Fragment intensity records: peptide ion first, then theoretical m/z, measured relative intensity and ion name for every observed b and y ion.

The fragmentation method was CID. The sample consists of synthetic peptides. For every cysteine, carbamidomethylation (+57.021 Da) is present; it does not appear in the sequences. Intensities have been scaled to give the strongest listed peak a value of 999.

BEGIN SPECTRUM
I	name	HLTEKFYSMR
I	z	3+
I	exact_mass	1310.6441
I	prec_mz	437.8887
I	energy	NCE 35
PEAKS
- 175.119 [70] = y1
- 197.099 [20] = y3^2+
- 241.124 [10] = b4^2+
- 251.150 [370] = b2
- 278.631 [30] = y4^2+
- 305.171 [30] = b5^2+
- 306.159 [60] = y2
- 352.198 [290] = b3
- 378.706 [390] = b6^2+
- 393.191 [669] = y3
- 416.213 [220] = y6^2+
- 460.237 [120] = b7^2+
- 480.734 [40] = y7^2+
- 481.241 [200] = b4
- 503.753 [70] = b8^2+
- 531.258 [400] = y8^2+
- 556.255 [999] = y4
- 569.273 [50] = b9^2+
- 587.800 [490] = y9^2+
- 609.336 [320] = b5
- 703.323 [400] = y5
- 831.418 [30] = y6
END SPECTRUM

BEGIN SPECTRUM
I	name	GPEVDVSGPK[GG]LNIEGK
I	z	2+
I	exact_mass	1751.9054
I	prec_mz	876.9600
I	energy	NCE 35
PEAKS
- 284.124 [70] = b3
- 333.177 [80] = y3
- 383.193 [70] = b4
- 446.261 [60] = y4
- 498.219 [140] = b5
- 506.793 [20] = y8^2+
- 535.304 [30] = y9^2+
- 540.770 [20] = b10^2+
- 560.304 [210] = y5
- 578.820 [90] = y10^2+
- 597.288 [210] = b6
- 628.354 [40] = y11^2+
- 673.388 [160] = y6
- 684.320 [150] = b7
- 685.867 [50] = y12^2+
- 735.402 [150] = y13^2+
- 741.341 [90] = b8
- 775.396 [20] = b14^2+
- 799.923 [20] = y14^2+
- 803.907 [20] = b15^2+
- 848.449 [40] = y15^2+
- 915.526 [20] = y7
- 1012.579 [400] = y8
- 1069.600 [769] = y9
- 1080.532 [90] = b10
- 1156.632 [999] = y10
- 1193.616 [170] = b11
- 1255.700 [260] = y11
- 1307.659 [50] = b12
- 1370.727 [250] = y12
- 1420.743 [140] = b13
- 1469.796 [40] = y13
- 1549.786 [120] = b14
- 1606.807 [10] = b15
END SPECTRUM

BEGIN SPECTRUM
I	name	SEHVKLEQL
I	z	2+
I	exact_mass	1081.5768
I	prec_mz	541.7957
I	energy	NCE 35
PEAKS
- 217.082 [20] = b2
- 260.160 [50] = y2
- 354.141 [150] = b3
- 389.203 [40] = y3
- 412.219 [20] = b7^2+
- 433.758 [999] = y7^2+
- 453.209 [180] = b4
- 476.248 [180] = b8^2+
- 498.280 [20] = y8^2+
- 502.287 [30] = y4
- 581.304 [40] = b5
- 630.382 [210] = y5
- 694.388 [50] = b6
- 729.451 [200] = y6
- 823.431 [140] = b7
- 866.509 [70] = y7
- 951.489 [20] = b8
END SPECTRUM

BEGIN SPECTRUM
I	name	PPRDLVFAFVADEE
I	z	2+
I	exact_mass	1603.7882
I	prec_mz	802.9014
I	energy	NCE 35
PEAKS
- 277.103 [20] = y2
- 351.214 [20] = b3
- 392.130 [30] = y3
- 413.235 [20] = b7^2+
- 448.753 [100] = b8^2+
- 463.167 [60] = y4
- 466.241 [60] = b4
- 522.287 [170] = b9^2+
- 562.235 [120] = y5
- 571.821 [180] = b10^2+
- 579.325 [50] = b5
- 607.340 [80] = b11^2+
- 664.854 [999] = b12^2+
- 678.393 [230] = b6
- 709.304 [100] = y6
- 729.375 [300] = b13^2+
- 754.375 [40] = y13^2+
- 780.341 [110] = y7
- 825.462 [150] = b7
- 896.499 [320] = b8
- 927.409 [50] = y8
- 1026.478 [20] = y9
- 1043.567 [320] = b9
- 1139.562 [10] = y10
- 1142.636 [340] = b10
- 1213.673 [130] = b11
- 1328.700 [80] = b12
END SPECTRUM

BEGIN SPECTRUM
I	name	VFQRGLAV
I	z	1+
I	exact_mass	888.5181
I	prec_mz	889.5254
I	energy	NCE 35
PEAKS
- 375.203 [40] = b3
- 515.330 [40] = y5
- 531.304 [280] = b4
- 588.325 [40] = b5
- 643.389 [60] = y6
- 701.409 [70] = b6
- 772.446 [370] = b7
- 790.457 [999] = y7
END SPECTRUM

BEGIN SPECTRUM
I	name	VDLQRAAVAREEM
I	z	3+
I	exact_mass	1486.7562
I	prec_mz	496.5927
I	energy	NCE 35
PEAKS
- 150.058 [40] = y1
- 215.103 [150] = b2
- 279.101 [10] = y2
- 306.677 [40] = b5^2+
- 318.145 [20] = y5^2+
- 328.187 [150] = b3
- 342.195 [70] = b6^2+
- 367.679 [160] = y6^2+
- 377.714 [290] = b7^2+
- 403.197 [30] = y7^2+
- 408.144 [20] = y3
- 427.248 [270] = b8^2+
- 438.716 [40] = y8^2+
- 456.245 [20] = b4
- 462.767 [70] = b9^2+
- 516.766 [160] = y9^2+
- 540.817 [50] = b10^2+
- 564.245 [110] = y4
- 580.796 [450] = y10^2+
- 605.339 [60] = b11^2+
- 612.346 [40] = b5
- 635.282 [430] = y5
- 637.338 [999] = y11^2+
- 669.860 [500] = b12^2+
- 683.383 [30] = b6
- 694.851 [470] = y12^2+
- 734.350 [380] = y6
- 754.421 [190] = b7
- 805.387 [60] = y7
- 853.489 [20] = b8
- 876.424 [20] = y8
END SPECTRUM

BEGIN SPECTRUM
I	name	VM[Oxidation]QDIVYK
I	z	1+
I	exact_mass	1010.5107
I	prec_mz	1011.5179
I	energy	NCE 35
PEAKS
- 310.176 [110] = y2
- 375.170 [110] = b3
- 409.245 [390] = y3
- 490.197 [440] = b4
- 522.329 [789] = y4
- 603.281 [799] = b5
- 637.356 [250] = y5
- 702.349 [999] = b6
- 765.414 [370] = y6
- 865.412 [589] = b7
- 912.450 [100] = y7
END SPECTRUM

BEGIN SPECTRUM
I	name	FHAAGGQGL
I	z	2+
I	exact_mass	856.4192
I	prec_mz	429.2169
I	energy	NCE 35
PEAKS
- 132.102 [120] = y1
- 189.123 [509] = y2
- 242.619 [20] = b5^2+
- 285.135 [110] = b2
- 317.182 [50] = y3
- 335.159 [40] = b7^2+
- 356.172 [200] = b3
- 363.670 [490] = b8^2+
- 374.203 [40] = y4
- 484.230 [90] = b5
- 502.262 [60] = y6
- 541.252 [120] = b6
- 573.299 [50] = y7
- 669.310 [999] = b7
- 710.358 [30] = y8
- 726.332 [480] = b8
END SPECTRUM

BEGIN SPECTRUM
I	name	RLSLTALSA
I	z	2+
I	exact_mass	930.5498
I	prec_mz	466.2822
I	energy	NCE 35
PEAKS
- 177.087 [190] = y2
- 290.171 [30] = y3
- 361.208 [20] = y4
- 378.242 [220] = b7^2+
- 421.758 [999] = b8^2+
- 571.356 [30] = b5
- 642.393 [120] = b6
- 755.477 [500] = b7
- 842.509 [10] = b8
END SPECTRUM

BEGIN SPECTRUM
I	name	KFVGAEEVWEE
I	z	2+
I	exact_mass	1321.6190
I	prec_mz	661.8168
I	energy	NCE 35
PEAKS
- 276.171 [40] = b2
- 277.103 [130] = y2
- 316.674 [20] = b6^2+
- 375.239 [80] = b3
- 432.261 [30] = b4
- 463.182 [400] = y3
- 503.298 [310] = b5
- 523.769 [70] = b9^2+
- 562.251 [110] = y4
- 588.290 [589] = b10^2+
- 632.340 [220] = b6
- 691.293 [100] = y5
- 761.383 [190] = b7
- 820.336 [380] = y6
- 860.451 [999] = b8
- 891.373 [40] = y7
- 948.395 [160] = y8
- 1046.531 [789] = b9
- 1047.463 [549] = y9
- 1175.573 [380] = b10
END SPECTRUM

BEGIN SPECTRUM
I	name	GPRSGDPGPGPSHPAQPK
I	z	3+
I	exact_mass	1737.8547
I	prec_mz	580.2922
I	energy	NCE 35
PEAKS
- 244.166 [100] = y2
- 339.190 [20] = y6^2+
- 362.672 [30] = b8^2+
- 372.224 [10] = y3
- 411.199 [20] = b9^2+
- 431.233 [130] = y8^2+
- 439.709 [60] = b10^2+
- 443.261 [10] = y4
- 459.743 [30] = y9^2+
- 508.270 [260] = y10^2+
- 531.752 [20] = b12^2+
- 536.780 [110] = y11^2+
- 540.314 [210] = y5
- 570.263 [999] = b6
- 585.307 [20] = y12^2+
- 600.281 [70] = b13^2+
- 677.373 [30] = y6
- 684.326 [10] = b15^2+
- 724.337 [110] = b8
- 748.355 [200] = b16^2+
- 764.405 [20] = y7
- 861.458 [110] = y8
- 878.411 [30] = b10
- 918.479 [40] = y9
- 1015.532 [10] = y10
END SPECTRUM